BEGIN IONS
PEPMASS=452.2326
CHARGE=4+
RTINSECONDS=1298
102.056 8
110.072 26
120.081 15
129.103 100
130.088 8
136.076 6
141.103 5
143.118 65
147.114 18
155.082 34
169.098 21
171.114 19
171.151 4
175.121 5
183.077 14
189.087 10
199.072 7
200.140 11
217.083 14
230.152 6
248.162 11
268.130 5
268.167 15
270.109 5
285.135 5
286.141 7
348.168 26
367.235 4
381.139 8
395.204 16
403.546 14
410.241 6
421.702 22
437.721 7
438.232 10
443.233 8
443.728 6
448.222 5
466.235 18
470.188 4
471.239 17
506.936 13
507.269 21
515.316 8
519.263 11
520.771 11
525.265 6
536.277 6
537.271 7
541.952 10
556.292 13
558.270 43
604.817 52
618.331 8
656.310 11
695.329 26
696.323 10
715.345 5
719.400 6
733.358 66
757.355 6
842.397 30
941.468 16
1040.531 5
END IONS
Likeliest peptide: [Glu->pyro-Glu]-EASEAKPAVVFHYGYR
Confidence: 65%
Not ruled out: another sequence or form (35%)
Precursor neutral mass: 1804.901 Da
Annotated peaks: 102.056 immonium E, 110.072 immonium H, 120.081 immonium F, 136.076 immonium Y, 141.103 internal PA-CO, 143.118 internal AV-CO, 155.082 a2, 169.098 internal PA, 171.114 internal AV, 175.121 y1, 183.077 b2, 189.087 internal SE-CO, 199.072 internal SE-H2O, 200.140 internal AK, 217.083 internal SE, 268.167 internal PAV, 270.109 b3, 285.135 internal FH, 348.168 b7++, 367.235 internal PAVV, 381.139 b4-H2O, 395.204 y3, 403.546 y10+++, 421.702 y6++, 470.188 b5, 471.239 y7++, 520.771 y8++, 541.952 y14+++, 556.292 b11++, 558.270 y4, 604.817 y10++, 695.329 b7, 842.397 y6, 941.468 y7, 1040.531 y8

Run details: In terms of species, the sample is from Desulfofundulus sp. TPOSR. Sample conditions: strain: TPOSR (DSM 110707); genome: GCF_011393055.1; material: cells; treatment: lactate (20 mM) as electron donor; time: mid-exponential phase. The digestion used trypsin. The instrument in this experiment was Orbitrap Exploris 480; ions were fragmented by HCD.